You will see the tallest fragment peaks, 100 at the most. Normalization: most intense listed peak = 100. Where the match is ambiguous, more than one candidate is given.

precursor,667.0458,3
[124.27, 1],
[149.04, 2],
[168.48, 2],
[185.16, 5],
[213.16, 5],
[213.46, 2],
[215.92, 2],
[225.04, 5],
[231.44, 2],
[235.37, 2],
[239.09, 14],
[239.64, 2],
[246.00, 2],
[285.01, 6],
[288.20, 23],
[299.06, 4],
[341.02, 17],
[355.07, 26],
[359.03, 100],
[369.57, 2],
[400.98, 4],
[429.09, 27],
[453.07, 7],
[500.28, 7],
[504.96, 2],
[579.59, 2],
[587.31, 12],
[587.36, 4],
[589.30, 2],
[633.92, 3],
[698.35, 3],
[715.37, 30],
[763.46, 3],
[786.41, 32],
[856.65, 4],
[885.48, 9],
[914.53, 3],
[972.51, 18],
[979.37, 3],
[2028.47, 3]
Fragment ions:
786.41 y7
715.37 y6
288.20 y2
972.51 y9
587.31 y5
885.48 y8
500.28 y4
213.16 b2
185.16 a2
587.36 b5
914.53 b8
698.35 y6-NH3
Putative peptide: VLNFLVDLLSVAQSPDLR
Estimated confidence: confident, 99%
Other possibilities: none
Mods: none
Formula: C91H151N23O27
Explained intensity: 37%
Bonds covered: 10 of 17
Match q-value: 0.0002
Observed mass: 1998.116 Da
Residues whose order the peaks leave open: V1-L2, N3-L5, V6-L8, P15-D16, L17-R18

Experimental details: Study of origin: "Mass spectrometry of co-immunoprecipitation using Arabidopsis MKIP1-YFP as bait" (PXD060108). The specimen is from Arabidopsis thaliana. Sample details: strain: Col-0; extract: anti-YFP co-immunoprecipitate. Digestion protease: trypsin. Instrument | Q Exactive. Fragments with a clear isotope pattern were recalculated as singly charged ions.